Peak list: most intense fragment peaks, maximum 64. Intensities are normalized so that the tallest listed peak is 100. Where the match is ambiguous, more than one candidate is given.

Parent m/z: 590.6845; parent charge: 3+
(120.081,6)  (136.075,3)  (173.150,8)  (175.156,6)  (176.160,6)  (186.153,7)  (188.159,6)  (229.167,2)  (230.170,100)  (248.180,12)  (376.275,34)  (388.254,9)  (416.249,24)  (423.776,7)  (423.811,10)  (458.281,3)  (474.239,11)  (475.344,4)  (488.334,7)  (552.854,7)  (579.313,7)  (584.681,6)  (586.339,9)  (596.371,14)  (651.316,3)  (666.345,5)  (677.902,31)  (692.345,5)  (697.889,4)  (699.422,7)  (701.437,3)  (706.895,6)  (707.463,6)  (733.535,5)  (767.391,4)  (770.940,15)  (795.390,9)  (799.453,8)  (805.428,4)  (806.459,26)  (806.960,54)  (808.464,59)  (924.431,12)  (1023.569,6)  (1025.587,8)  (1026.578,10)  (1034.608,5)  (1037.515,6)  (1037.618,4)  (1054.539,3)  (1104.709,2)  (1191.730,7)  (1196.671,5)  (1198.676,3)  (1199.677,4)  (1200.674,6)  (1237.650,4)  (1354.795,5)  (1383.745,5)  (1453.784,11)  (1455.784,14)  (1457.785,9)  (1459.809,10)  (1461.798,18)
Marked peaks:
- immonium Y, 136.075
- cleaved tag, 230.170
- y1+, 376.275
- a1+, 388.254
- b1+, 416.249
- y3++, 423.811
- y4++, 488.334
- y5++, 552.854
- b2+, 579.313
- parent-H2O+++, 584.681
- y6++, 596.371
- b3+, 666.345
- y7++, 677.902
- b7++, 697.889
- y2+, 733.535
- a4+, 767.391
- b4+, 795.390
- b5+, 924.431
- b6+, 1037.515
- y5+, 1104.709
- y6+, 1191.730
- y7+, 1354.795
Top candidate: [+229.1629]-WYSEELK[+229.1629]K[+229.1629] [99%]
Modifications: a TMT 6/10/11-plex tag on the N-terminus, a TMT 6/10/11-plex tag on K7 and a TMT 6/10/11-plex tag on K8
Formula: C75[13C]12H135N14[15N]3O21
Monoisotopic mass: 1769.0332 Da
Precursor mass error: -0.9 ppm
Share of listed intensity explained: 43%
Bonds covered: 7 of 7
Precursor neutral mass: 1769.032 Da

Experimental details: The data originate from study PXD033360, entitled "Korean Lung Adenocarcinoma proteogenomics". Source organism: Homo sapiens. Sample conditions: material: lung tissue; clinical group: never-smoker lung adenocarcinoma without EGFR or ALK alteration; extract: tryptic peptides, high-pH reversed-phase fraction, global proteome; fraction: 12. enzyme=trypsin. Instrument and fragmentation method: Q Exactive, HCD.